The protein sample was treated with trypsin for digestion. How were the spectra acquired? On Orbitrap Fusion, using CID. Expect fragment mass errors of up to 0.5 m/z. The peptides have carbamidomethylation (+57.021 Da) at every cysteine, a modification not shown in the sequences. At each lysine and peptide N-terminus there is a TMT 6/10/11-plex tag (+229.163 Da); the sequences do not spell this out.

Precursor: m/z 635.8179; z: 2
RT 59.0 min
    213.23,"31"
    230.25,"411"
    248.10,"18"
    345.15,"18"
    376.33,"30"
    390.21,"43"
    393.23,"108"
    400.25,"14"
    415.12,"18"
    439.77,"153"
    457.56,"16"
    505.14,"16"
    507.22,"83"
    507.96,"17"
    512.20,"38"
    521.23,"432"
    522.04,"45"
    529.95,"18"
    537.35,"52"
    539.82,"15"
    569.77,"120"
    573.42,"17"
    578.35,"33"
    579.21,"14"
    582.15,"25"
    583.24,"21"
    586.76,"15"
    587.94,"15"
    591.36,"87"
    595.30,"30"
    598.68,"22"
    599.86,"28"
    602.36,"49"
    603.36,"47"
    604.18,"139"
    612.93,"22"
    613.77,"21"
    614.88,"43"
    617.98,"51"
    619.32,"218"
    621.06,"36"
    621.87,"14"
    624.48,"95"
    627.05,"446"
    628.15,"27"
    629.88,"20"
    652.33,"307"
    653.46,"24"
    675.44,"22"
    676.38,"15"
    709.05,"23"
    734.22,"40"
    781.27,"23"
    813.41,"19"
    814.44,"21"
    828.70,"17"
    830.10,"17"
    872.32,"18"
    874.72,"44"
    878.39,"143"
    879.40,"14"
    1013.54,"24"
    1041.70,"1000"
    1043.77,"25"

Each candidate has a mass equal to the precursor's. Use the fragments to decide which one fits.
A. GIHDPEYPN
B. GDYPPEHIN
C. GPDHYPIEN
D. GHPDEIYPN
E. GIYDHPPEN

GIHDPEYPN, candidate A.

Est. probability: 99%
Annotation:
m/z 1041.70: b_7
m/z 627.05: prec-H2O++
m/z 521.23: b_7++
m/z 230.25: y_2
m/z 652.33: b_4
m/z 619.32: y_5
m/z 439.77: b_6++
m/z 878.39: b_6
m/z 569.77: b_8++
m/z 393.23: y_3
m/z 624.48: a_4
m/z 537.35: b_3
m/z 602.36: y_5-NH3
m/z 734.22: y_6
m/z 213.23: y_2-NH3
m/z 1013.54: a_7
m/z 653.46: b_4 13C
m/z 879.40: b_6 13C